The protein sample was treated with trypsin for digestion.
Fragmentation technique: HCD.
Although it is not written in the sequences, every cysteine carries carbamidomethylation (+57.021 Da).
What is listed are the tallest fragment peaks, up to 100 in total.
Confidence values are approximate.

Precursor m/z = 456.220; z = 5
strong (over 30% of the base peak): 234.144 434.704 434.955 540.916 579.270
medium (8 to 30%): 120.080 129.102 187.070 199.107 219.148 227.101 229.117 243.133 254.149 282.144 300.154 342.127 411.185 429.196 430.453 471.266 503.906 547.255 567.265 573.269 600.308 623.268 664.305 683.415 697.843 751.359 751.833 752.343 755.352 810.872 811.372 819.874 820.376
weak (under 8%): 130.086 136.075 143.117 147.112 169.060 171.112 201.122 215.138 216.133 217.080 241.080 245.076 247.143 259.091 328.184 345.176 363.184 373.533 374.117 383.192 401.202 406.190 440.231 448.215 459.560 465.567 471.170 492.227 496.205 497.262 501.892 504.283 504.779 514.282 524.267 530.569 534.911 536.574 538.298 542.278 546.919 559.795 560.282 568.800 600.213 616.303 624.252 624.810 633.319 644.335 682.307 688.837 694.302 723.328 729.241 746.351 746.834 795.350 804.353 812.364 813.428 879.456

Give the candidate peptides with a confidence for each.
{"EGLELPEDEEEKKKMEESK": "confident, 99%"}

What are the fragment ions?
129.102 [y1-H2O]; 130.086 [y1-NH3]; 143.117 [int GL-CO]; 147.112 [y1]; 169.060 [b2-H2O]; 171.112 [int GL]; 187.070 [b2]; 199.107 [int PE-CO]; 215.138 [int LE-CO]; 216.133 [y2-H2O]; 217.080 [int ES]; 227.101 [int PE]; 234.144 [y2]; 241.080 [int EE-H2O]; 243.133 [int LE]; 245.076 [int ED]; 259.091 [int EE]; 282.144 [b3-H2O]; 300.154 [b3]; 342.127 [int PED]; 345.176 [y3-H2O]; 363.184 [y3]; 374.117 [int EDE]; 401.202 [a4]; 411.185 [b4-H2O]; 429.196 [b4]; 440.231 [y7(2+)]; 465.567 [y11(3+)]; 471.170 [int PEDE]; 492.227 [y4]; 503.906 [y12(3+)]; 504.283 [y8(2+)]; 514.282 [a5]; 524.267 [b5-H2O]; 542.278 [b5]; 546.919 [y13(3+)]; 547.255 [y13(3+) isotope]; 559.795 [y9-H2O(2+)]; 560.282 [y9-NH3(2+)]; 568.800 [y9(2+)]; 579.270 [y14(3+)]; 600.213 [int PEDEE]; 623.268 [y5]; 624.810 [y10-NH3(2+)]; 633.319 [y10(2+)]; 688.837 [y11-H2O(2+)]; 697.843 [y11(2+)]; 746.351 [y12-H2O(2+)]; 746.834 [y12-NH3(2+)]; 751.359 [y6]; 755.352 [y12(2+)]; 810.872 [y13-H2O(2+)]; 811.372 [y13-H2O(2+) isotope]; 819.874 [y13(2+)]; 820.376 [y13(2+) isotope]; 879.456 [y7]

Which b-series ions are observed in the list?
b2, b3, b4 and b5.

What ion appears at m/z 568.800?
The peak at m/z 568.800 is y9(2+): the last 9 residues (EKKKMEESK), charge 2+.